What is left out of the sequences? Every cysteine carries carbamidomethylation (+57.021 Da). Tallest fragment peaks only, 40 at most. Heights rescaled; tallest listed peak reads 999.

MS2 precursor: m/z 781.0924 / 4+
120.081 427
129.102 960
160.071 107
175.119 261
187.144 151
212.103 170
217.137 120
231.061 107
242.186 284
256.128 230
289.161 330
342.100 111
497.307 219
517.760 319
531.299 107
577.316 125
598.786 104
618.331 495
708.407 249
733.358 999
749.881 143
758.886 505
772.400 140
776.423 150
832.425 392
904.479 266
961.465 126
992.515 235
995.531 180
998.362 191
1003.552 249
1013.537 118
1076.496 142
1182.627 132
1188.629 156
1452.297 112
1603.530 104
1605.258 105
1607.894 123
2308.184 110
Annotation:
* 120.081 = F immonium
* 175.119 = y1+
* 212.103 = int PN
* 231.061 = int DD
* 242.186 = b2+
* 256.128 = int PSA
* 289.161 = y2+
* 497.307 = b5+
* 531.299 = y3+
* 618.331 = y4+
* 708.407 = b7+
* 733.358 = y5+
* 832.425 = y6+
* 961.465 = y7+
* 995.531 = b10-H2O+
* 998.362 = y16++
* 1013.537 = b10+
* 1076.496 = y8+
Best hit: KIPSAPNFGTLDDDNDDDDDEVDSK(gg)NR
Chance of being right: 99%
Mods: a diglycine remnant of ubiquitin on K25; Molecular formula: C126H193N37O56; Monoisotopic mass: 3120.3392 Da; Mass error: +0.4 ppm; Bond coverage: 13 of 26; Protein match: Kinesin-domain-containing protein (A0A0F7SZ60); Position in protein: 889-915; Protein's organism: Phaffia rhodozyma; Neutral mass: 3120.340 Da; Residues whose order the peaks leave open: K1-I2, P3-A5, P6-N7, F8-T10, D12-D19

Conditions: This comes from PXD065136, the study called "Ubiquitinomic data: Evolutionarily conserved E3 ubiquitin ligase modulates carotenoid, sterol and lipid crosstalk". This one is from Phaffia rhodozyma. The sample: strain: CBS 6938; material: cells; time: 12 h culture; extract: K-ε-GG ubiquitin remnant peptide enrichment. Digestion of the proteins employed trypsin. The peptide ions were fragmented by HCD; the mass spectrometer was Q Exactive HF-X.